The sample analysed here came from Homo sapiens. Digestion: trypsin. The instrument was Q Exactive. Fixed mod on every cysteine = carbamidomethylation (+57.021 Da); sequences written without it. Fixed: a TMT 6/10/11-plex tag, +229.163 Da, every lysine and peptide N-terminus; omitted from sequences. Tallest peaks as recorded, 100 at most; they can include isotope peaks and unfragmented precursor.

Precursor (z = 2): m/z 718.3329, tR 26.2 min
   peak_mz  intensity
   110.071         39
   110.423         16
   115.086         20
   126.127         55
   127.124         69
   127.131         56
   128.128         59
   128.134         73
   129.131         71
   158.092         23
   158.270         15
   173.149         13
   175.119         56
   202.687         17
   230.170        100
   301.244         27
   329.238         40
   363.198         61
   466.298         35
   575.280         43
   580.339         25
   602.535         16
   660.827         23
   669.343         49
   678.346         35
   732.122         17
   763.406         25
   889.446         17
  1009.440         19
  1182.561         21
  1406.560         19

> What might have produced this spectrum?
VHNNS[+79.9663]PDTSR (confidence 99%)

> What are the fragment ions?
175.119 = y1; 363.198 = y3; 575.280 = y5; 329.238 = b1; 466.298 = b2; 580.339 = b3; 158.092 = y1-NH3; 1009.440 = y9-H3PO4; 763.406 = b5-H3PO4; 301.244 = a1; 669.343 = precursor-H3PO4²⁺; 110.071 = imm H; 230.170 = cleaved tag; 126.127 = reporter ion; 127.124 = reporter ion; 127.131 = reporter ion; 128.128 = reporter ion; 128.134 = reporter ion; 129.131 = reporter ion

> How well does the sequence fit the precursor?
That is an error of +4.0 ppm, since the calculated m/z is 718.3301.